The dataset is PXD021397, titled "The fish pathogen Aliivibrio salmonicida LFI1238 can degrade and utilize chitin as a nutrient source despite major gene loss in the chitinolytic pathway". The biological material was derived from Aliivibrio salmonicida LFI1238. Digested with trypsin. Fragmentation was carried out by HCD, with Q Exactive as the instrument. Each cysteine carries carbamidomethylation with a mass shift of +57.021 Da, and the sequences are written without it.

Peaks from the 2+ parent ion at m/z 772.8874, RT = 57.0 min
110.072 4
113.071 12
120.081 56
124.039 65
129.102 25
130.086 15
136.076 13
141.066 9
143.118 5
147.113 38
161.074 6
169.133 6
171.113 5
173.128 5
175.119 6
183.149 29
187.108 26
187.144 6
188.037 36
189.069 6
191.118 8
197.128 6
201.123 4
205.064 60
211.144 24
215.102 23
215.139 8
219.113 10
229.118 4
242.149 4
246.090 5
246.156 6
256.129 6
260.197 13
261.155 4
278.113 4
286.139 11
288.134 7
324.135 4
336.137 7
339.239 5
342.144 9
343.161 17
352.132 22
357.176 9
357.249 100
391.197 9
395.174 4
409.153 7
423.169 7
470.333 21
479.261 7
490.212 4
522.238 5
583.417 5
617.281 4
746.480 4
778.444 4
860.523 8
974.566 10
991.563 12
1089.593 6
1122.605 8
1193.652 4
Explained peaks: {"147.113": "y1+", "260.197": "y2+", "357.249": "y3+", "470.333": "y4+", "583.417": "y5+", "746.480": "y6+", "860.523": "y7+", "991.563": "y8+", "1122.605": "y9+", "205.064": "b2+", "352.132": "b3+", "423.169": "b4+", "129.102": "y1-H2O+", "130.086": "y1-NH3+", "339.239": "y3-H2O+", "141.066": "b2-CH4SO+", "288.134": "b3-CH4SO+", "490.212": "b5-CH4SO+", "324.135": "a3+", "395.174": "a4+", "183.149": "LP-CO internal", "191.118": "FA-CO internal", "211.144": "LP internal", "219.113": "FA internal", "246.090": "MN internal", "278.113": "NY internal", "391.197": "NYL internal", "409.153": "MNY internal", "522.238": "MNYL internal", "120.081": "Imm-F", "136.076": "Imm-Y"}
Likeliest peptide: GM[Oxidation]FAMMNYLLPLK
Confidence in the match: very high
Modified residues: oxidation on M2; Elemental formula: C71H113N15O17S3; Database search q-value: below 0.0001; From protein: Phosphoenolpyruvate carboxykinase (ATP) (pckA, B6EGP7); Protein positions: 214-226; Stretches of unproven order: G1-M2